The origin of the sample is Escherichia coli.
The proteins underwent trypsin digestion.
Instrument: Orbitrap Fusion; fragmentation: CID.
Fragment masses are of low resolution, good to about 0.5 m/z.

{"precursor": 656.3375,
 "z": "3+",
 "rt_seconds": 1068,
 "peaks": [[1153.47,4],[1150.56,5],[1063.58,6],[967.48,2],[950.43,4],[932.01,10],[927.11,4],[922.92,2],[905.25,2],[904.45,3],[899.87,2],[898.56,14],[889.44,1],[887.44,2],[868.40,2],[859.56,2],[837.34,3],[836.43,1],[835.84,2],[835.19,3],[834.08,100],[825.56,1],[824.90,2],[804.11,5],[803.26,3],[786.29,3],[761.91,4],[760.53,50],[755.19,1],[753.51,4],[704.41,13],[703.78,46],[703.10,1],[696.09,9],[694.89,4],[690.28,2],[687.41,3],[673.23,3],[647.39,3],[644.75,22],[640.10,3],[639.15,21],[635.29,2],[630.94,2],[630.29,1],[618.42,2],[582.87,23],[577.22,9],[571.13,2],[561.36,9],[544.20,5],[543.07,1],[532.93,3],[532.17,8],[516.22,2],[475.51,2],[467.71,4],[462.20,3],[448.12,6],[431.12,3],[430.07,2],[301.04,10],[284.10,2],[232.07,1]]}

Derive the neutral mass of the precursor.
1965.991 Da, from (m/z − 1.00728) × 3.

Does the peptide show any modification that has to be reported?
Yes. The peptide carries the following: a TMT 6/10/11-plex tag on K10.

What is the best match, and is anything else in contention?
1. NGEFIEITEK(tmt)DTEGR | 0.99

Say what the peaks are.
ion	m/z
y4	462.20
y5	577.22
y6++	467.71
y7	1063.58
y7++	532.17
y8++	582.87
y9++	639.15
y10++	703.78
y11++	760.53
y12++	834.08
y13++	898.56
y14++	927.11
b3	301.04
b4	448.12
b5	561.36
b6	690.28
b7	803.26
b8	904.45
b10++	696.09
b11++	753.51
b12++	804.11
b13++	868.40
y10-H2O++	694.89
y12-H2O++	824.90
b4-NH3	431.12
b5-NH3	544.20
b6-NH3	673.23
b7-NH3	786.29

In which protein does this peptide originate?
Alkyl hydroperoxide reductase C (ahpC, P0AE10), residues 18 to 32.

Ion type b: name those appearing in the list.
b3, b4, b5, b6, b7, b8, b10, b11, b12 and b13.

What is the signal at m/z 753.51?
That peak, m/z 753.51, is b11++: the first 11 residues (NGEFIEITEKD), charge 2+.